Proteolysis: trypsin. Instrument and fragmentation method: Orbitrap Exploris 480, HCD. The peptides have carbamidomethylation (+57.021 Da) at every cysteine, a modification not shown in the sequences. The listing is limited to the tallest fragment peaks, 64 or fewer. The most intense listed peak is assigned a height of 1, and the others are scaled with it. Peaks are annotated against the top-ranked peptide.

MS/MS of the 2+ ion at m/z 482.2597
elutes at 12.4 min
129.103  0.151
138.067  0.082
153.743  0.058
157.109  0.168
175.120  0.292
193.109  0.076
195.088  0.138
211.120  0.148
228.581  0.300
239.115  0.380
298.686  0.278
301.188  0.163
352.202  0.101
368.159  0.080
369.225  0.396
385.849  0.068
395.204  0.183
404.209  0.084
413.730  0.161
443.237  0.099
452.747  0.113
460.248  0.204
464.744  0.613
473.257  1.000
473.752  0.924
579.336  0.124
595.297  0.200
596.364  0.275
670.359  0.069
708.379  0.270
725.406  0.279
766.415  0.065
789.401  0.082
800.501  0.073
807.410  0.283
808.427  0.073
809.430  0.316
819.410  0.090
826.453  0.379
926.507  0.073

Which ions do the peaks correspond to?
y1-H2O: 157.109
y1: 175.120
a2: 211.120
b2: 239.115
y5(2+): 298.686
y3-NH3: 352.202
b3: 368.159
y3: 369.225
b7(2+): 395.204
y7(2+): 413.730
prec-H2O(2+): 473.257
prec-NH3(2+): 473.752
y5-NH3: 579.336
b5: 595.297
y5: 596.364
y6-NH3: 708.379
y6: 725.406
b7: 789.401
y7-NH3: 809.430
y7: 826.453

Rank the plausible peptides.
HTEARPPR 99%

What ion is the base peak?
m/z 473.257 is assigned as prec-H2O(2+), that is, the whole peptide after loss of water.

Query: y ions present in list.
y1, y3, y5, y6 and y7.

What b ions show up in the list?
b2, b3, b5 and b7.